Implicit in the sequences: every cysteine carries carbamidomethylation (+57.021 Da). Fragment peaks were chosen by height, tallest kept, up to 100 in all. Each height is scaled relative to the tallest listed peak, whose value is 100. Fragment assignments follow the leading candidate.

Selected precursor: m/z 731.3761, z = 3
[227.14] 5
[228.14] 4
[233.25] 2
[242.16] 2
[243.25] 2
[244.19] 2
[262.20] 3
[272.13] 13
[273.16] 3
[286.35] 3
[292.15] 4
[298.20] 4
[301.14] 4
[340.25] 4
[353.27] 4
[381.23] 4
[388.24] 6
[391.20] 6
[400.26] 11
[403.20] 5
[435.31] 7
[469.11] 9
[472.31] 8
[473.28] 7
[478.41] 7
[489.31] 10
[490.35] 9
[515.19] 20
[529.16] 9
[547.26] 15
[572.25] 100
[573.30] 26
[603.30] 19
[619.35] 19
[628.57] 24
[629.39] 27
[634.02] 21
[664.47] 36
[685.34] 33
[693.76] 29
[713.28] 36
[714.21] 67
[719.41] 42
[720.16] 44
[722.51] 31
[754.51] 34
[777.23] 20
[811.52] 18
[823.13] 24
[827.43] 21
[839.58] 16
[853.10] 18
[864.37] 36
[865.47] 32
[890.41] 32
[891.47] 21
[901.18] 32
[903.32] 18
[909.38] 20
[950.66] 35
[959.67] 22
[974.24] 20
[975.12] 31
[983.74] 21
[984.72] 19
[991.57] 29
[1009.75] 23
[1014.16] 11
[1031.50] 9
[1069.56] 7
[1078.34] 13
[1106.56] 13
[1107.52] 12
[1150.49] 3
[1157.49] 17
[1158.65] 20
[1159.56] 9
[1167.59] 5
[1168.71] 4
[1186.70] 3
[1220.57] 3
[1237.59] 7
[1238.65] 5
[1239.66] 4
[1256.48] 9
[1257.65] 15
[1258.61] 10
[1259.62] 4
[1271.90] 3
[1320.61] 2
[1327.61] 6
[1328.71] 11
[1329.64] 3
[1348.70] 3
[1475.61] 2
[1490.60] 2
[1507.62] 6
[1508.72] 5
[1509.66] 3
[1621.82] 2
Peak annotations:
  272.13 y2+
  400.26 y3+
  515.19 y4+
  572.25 y5+
  685.34 y6+
  827.43 y8+
  478.41 y9++
  777.23 b6+
  890.41 b7+
  489.31 b8++
  1237.59 b10+
  619.35 b10++
  1507.62 b13+
  754.51 b13++
  839.58 b15++
  1009.75 b18++
  547.26 b4-H2O+
  1106.56 b9-H2O+
  1348.70 b11-NH3+
  573.30 y5+ M+1
  891.47 b7+ M+1
  1238.65 b10+ M+1
  1508.72 b13+ M+1
Leading candidate: (+42.01)-ETYEVLLSFIQAALGDQPR
Confidence in the match: 85%
Calculated monoisotopic mass: 2191.1161 Da | Precursor mass error: -4.4 ppm | Intensity explained: 30% | Cleavages seen: 11 of 18 | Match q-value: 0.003

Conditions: The analysed material came from Homo sapiens. Sample conditions: strain: 293T; material: cell lysate; extract: streptavidin affinity purification. Peptides were generated by digestion with trypsin. Spectra were acquired on LTQ Orbitrap Velos. Fragments were measured at unit resolution, so match them within 0.5 m/z.